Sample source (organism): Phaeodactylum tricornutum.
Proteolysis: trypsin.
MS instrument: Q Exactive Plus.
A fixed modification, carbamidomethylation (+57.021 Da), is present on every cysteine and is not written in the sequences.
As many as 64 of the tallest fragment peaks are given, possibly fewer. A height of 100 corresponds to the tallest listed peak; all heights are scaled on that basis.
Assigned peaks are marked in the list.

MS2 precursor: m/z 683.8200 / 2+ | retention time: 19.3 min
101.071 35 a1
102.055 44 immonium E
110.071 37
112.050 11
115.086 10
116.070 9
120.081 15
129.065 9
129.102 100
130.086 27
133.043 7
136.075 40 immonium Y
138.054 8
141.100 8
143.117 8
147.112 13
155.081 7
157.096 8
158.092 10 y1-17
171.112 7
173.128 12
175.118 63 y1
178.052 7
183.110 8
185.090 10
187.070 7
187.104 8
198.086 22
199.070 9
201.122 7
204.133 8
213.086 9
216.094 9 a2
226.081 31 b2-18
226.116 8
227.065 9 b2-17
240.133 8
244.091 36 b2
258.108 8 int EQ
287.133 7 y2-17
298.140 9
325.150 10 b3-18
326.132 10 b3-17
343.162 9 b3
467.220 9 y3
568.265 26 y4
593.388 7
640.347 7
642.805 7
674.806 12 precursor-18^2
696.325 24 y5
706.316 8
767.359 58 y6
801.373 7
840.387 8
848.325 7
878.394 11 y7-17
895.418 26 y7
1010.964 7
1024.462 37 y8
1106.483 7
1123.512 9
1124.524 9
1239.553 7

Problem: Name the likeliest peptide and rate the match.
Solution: QDVEQAQTYER
Est. probability: 90%

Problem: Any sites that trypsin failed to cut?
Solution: Zero.

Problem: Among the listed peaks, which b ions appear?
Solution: b2 and b3.

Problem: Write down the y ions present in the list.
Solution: y1, y3, y4, y5, y6, y7 and y8.